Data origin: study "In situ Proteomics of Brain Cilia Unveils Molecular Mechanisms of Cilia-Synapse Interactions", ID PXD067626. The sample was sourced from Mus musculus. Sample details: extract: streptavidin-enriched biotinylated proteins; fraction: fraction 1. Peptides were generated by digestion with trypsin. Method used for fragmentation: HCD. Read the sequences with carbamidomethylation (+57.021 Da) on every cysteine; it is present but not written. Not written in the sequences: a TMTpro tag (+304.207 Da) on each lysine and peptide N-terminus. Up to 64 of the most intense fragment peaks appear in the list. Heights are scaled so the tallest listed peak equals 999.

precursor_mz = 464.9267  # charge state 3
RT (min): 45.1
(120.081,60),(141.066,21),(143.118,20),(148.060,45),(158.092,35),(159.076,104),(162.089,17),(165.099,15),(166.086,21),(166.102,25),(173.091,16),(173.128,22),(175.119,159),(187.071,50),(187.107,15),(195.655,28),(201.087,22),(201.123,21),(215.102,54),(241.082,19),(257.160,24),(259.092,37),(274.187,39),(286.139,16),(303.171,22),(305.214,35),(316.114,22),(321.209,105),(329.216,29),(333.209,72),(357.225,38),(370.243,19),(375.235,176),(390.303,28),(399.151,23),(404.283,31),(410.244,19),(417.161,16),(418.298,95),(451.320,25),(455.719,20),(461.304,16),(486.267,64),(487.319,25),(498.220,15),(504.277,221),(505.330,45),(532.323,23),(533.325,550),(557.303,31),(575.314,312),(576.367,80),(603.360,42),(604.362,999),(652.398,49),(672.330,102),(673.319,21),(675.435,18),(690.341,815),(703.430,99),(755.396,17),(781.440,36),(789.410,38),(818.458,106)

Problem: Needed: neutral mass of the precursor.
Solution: 1391.758 Da, found by subtracting 1.00728 from the m/z and multiplying the difference by 3.

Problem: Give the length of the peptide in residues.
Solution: A total of 10 residues.

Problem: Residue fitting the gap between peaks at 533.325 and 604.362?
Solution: Spacing 71.037 -> alanine (A), residue mass 71.037.

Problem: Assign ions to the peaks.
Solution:
y(1) +R 175.119
y(2) +V 274.187
y(3) +T 375.235
y(4) +E 504.277
y(5) +A 575.314
y(6) +D 690.341
y(7) +V 789.410
b(1) +I 418.298
b(2) +D 533.325
b(3) +A 604.362
b(4) +V 703.430
b(5) +D 818.458
y(1)-NH3 158.092
y(2)-NH3 257.160
y(3)-H2O 357.225
y(4)-H2O 486.267
y(5)-H2O 557.303
y(6)-H2O 672.330
y(6)-NH3 673.319
a(1) 390.303
a(2) 505.330
a(3) 576.367
a(4) 675.435
DA-CO internal 159.076
AE-CO internal 173.091
TV-CO internal 173.128
DA internal 187.071
VD-CO internal 187.107
AE internal 201.087
TV internal 201.123
VD internal 215.102
DAV internal 286.139
DAE internal 316.114
DAET internal 417.161
intact tag 305.214

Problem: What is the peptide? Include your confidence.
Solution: IDAVDAETVR (confidence 99%)